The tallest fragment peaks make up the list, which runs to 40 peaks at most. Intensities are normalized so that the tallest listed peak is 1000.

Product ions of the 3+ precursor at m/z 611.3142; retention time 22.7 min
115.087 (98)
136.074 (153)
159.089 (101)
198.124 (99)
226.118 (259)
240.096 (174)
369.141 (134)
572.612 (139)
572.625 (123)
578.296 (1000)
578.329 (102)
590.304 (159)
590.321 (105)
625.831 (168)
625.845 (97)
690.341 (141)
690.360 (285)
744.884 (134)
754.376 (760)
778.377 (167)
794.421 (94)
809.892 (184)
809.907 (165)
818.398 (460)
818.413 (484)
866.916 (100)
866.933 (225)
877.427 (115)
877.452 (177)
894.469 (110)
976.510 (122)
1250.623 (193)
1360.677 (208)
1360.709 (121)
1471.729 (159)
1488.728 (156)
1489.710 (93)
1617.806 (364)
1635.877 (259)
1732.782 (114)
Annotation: 894.469 [y7] | 590.304 [y9^2+] | 1250.623 [y10] | 625.831 [y10^2+] | 690.341 [y11^2+] | 754.376 [y12^2+] | 818.413 [y13^2+] | 866.933 [y14^2+] | 578.296 [y14^3+] | 778.377 [y6-NH3] | 877.427 [y7-NH3] | 976.510 [y8-NH3] | 1489.710 [y12-H2O] | 1617.806 [y13-H2O] | 809.892 [y13-NH3^2+] | 198.124 [PQ-CO internal] | 226.118 [PQ internal] | 159.089 [imm. W]
Likeliest peptide: VPQQEAWVVERMGRF (prob. 0.99)
Precursor mass error: +0.5 ppm
Matched intensity: 57%
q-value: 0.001
Species: Homo sapiens
Observed mass: 1830.921 Da

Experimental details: Sample organism: Homo sapiens. Sample conditions: run type: fraction series; strain: IHW09004; material: HLA-homozygous B lymphoblastoid cells; medium: RPMI with 15% fetal bovine serum and sodium pyruvate; extract: HLA-DQ-bound peptides (SPVL3 antibody affinity eluate); fraction: RP-HPLC fraction 24. No protease step here; the peptides were measured undigested. Analysis was carried out on TripleTOF 5600.